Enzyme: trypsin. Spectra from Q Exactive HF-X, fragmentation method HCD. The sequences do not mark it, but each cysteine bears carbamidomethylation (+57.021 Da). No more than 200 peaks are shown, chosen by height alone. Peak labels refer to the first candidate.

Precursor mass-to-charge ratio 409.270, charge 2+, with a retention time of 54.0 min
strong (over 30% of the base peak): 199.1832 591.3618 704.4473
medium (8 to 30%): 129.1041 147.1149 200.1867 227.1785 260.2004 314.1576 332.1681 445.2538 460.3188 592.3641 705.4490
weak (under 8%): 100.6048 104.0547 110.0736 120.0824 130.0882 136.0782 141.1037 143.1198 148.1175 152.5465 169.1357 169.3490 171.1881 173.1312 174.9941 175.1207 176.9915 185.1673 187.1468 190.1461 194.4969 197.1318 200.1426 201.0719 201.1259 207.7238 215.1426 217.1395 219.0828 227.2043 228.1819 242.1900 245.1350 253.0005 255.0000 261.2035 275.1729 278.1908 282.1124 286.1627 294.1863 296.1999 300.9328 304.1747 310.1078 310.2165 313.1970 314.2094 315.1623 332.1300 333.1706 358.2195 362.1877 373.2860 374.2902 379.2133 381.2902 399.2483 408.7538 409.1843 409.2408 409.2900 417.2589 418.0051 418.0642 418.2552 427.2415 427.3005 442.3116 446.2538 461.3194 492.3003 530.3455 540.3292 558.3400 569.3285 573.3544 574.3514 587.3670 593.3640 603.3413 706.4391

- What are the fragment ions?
  147.1149 (y1 +K); 260.2004 (y2 +L); 373.2860 (y3 +L); 460.3188 (y4 +S); 591.3618 (y5 +M); 704.4473 (y6 +L); 227.1785 (b2 +LL); 358.2195 (b3 +M); 445.2538 (b4 +S); 558.3400 (b5 +L); 129.1041 (y1-H2O); 130.0882 (y1-NH3); 242.1900 (y2-H2O); 442.3116 (y4-H2O); 573.3544 (y5-H2O); 427.2415 (b4-H2O); 540.3292 (b5-H2O); 199.1832 (a2); 417.2589 (a4); 530.3455 (a5); 173.1312 (internal SL-CO); 201.0719 (internal MS-H2O); 201.1259 (internal SL); 217.1395 (internal LM-CO); 219.0828 (internal MS); 245.1350 (internal LM); 296.1999 (internal SLL-H2O); 314.1576 (internal LMS-H2O); 314.2094 (internal SLL); 332.1681 (internal LMS); 104.0547 (imm(M)); 148.1175 (y1 13C); 200.1867 (a2 13C); 228.1819 (b2 13C); 261.2035 (y2 13C); 315.1623 (internal LMS-H2O 13C); 333.1706 (internal LMS 13C); 374.2902 (y3 13C); 446.2538 (b4 13C); 461.3194 (y4 13C); 592.3641 (y5 13C); 593.3640 (y5 13C2); 705.4490 (y6 13C)

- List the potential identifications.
  LLMSLLK
Chance of being right: 0.99